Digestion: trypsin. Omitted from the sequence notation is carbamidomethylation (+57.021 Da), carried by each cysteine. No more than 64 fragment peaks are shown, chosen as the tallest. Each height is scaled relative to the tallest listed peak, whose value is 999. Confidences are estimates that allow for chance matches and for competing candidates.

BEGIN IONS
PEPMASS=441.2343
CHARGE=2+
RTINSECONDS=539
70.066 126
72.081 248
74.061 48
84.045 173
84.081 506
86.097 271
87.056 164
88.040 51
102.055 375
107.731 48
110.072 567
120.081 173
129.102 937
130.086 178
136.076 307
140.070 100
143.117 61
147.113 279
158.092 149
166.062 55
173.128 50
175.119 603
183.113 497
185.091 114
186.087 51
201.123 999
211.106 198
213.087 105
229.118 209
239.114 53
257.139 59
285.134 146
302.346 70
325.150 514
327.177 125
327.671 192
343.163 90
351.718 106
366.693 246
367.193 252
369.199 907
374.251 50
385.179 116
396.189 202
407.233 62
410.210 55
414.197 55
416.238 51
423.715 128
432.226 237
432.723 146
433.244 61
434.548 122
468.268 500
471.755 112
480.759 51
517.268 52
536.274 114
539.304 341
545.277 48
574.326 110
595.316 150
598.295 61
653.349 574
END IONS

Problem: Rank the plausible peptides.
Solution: EVNAVGHR, 99%

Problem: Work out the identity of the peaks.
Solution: 175.119 y1 | 369.199 y3 | 468.268 y4 | 539.304 y5 | 653.349 y6 | 327.177 y6^2+ | 229.118 b2 | 343.163 b3 | 414.197 b4 | 158.092 y1-NH3 | 211.106 b2-H2O | 325.150 b3-H2O | 396.189 b4-H2O | 102.055 a1 | 201.123 a2 | 432.226 parent-H2O^2+ | 432.723 parent-NH3^2+ | 186.087 internal-NA | 72.081 V immonium | 84.045 E-H2O immonium | 87.056 N immonium | 110.072 H immonium